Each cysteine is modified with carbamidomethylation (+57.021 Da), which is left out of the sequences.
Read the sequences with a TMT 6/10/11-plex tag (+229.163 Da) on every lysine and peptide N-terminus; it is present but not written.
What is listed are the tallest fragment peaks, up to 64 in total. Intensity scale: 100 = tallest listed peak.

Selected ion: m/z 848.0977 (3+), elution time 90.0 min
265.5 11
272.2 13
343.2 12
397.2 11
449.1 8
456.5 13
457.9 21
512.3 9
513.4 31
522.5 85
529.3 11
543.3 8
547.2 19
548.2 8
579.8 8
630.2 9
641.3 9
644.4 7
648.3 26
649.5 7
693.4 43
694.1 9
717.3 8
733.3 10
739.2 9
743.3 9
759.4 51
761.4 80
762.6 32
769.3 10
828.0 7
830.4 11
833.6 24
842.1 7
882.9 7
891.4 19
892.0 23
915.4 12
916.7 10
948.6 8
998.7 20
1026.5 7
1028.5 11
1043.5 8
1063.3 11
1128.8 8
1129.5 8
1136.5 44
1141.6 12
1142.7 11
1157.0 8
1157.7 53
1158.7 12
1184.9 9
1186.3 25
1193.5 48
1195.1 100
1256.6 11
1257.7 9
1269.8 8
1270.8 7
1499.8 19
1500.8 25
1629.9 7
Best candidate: GMETLPGLEVQDEQQETRPR, probability 99%
Mods: only the fixed ones
Elemental formula: C103[13C]4H177N30[15N]O38S
Calculated mass: 2541.2696 Da
Precursor error: +0.7 ppm
Intensity explained: 51%
Cleavages seen: 15 of 19
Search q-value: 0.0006
Source protein: 40S ribosomal protein S17-B (PAPYR_7054, A0ABQ8UDV4)
Organism: Paratrimastix pyriformis
Matched peaks: 522.5 (y8++); 761.4 (b5); 1157.7 (b9); 1136.5 (b18++); 648.3 (b4); 457.9 (y7++); 998.7 (y17++ or b16-H2O++); 1499.8 (b12); 891.4 (y15++); 547.2 (b3); 272.2 (y2); 915.4 (b7); 1141.6 (y9-NH3); 1158.7 (b9 M+1); 1028.5 (b8); 265.5 (y4++); 529.3 (y4); 1063.3 (y18++); 1142.7 (y9-NH3 M+1); 1256.6 (b10); 769.3 (y6-NH3); 1184.9 (b19++); 1257.7 (b10 M+1); 512.3 (y4-NH3); 743.3 (b5-H2O); 641.3 (y5-NH3); 1043.5 (y8); 543.3 (y13+++); 579.8 (y9++); 1128.8 (y19++); 548.2 (b3 M+1); 842.1 (precursor-H2O+++); 1026.5 (y8-NH3)

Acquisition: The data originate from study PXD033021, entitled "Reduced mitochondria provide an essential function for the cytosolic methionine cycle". Taxon: Paratrimastix pyriformis. The study maps the subcellular proteome of the free-living anaerobic flagellate Paratrimastix pyriformis, which has reduced mitochondria, using LOPIT. Differential centrifugation fractions were TMT-labelled, pooled into one multiplex and split into high-pH reversed-phase fractions, to assign proteins to organelles including those of one-carbon folate metabolism. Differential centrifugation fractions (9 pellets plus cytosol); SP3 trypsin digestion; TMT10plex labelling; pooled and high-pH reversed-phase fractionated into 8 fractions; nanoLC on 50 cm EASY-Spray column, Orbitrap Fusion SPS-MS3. Conditions of this sample: material: cells; tmt channels: differential centrifugation subcellular fractions (LOPIT). Proteins were cut into peptides with trypsin. Peptides were fragmented with CID and the spectra were recorded on Orbitrap Fusion. MS2 resolution: low (0.5 m/z tolerance).